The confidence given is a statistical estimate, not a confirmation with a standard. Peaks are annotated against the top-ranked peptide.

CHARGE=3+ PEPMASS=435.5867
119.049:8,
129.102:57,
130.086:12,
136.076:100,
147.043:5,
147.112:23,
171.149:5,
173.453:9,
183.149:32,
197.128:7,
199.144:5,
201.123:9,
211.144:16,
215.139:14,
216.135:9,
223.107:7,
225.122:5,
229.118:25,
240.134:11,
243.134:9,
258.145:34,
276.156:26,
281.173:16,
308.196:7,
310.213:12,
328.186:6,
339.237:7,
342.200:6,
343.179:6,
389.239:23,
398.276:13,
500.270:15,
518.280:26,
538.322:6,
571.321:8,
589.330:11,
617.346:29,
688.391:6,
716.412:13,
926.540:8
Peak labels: y1 +K = 147.112 | y2 +E = 276.156 | y3 +I = 389.239 | y4 +E = 518.280 | y5 +V = 617.346 | y6 +V = 716.412 | y8 +PI = 926.540 | b5 = 589.330 | b6 +V = 688.391 | y1-H2O = 129.102 | y1-NH3 = 130.086 | y2-H2O = 258.145 | y4-H2O = 500.270 | b5-H2O = 571.321 | a2 = 223.107 | int. VV-CO = 171.149 | int. PI-CO = 183.149 | int. VV = 199.144 | int. VE-CO = 201.123 | int. PI = 211.144 | int. EI-CO = 215.139 | int. SK = 216.135 | int. EI-H2O = 225.122 | int. VE = 229.118 | int. EI = 243.134 | int. PIV = 310.213 | int. VVE = 328.186 | int. KPI = 339.237 | int. VEI = 342.200 | int. PIVVE = 538.322 | Y immonium = 136.076
Top candidate: YSKPIVVEIEK
Certainty: 0.99
Modified residues: none; Formula: C61H101N13O18; Mass error: -0.4 ppm; Taxon: Fusobacterium nucleatum

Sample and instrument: Organism of origin: Fusobacterium nucleatum subsp. nucleatum ATCC 23726. The study maps the RNA landscape of Fusobacterium nucleatum and tests the regulatory sRNA FoxI by proteomics. Total protein or outer membrane fractions were analysed from bacteria carrying an empty vector, a FoxI overexpression plasmid, or a plasmid expressing the mutant FoxI-3C, with a gel region of interest analysed. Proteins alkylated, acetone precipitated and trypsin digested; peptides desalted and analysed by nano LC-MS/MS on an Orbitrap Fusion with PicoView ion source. Sample conditions: strain: ATCC 23726. Protease used: trypsin. Mass spectrometer Orbitrap Fusion, fragmentation HCD.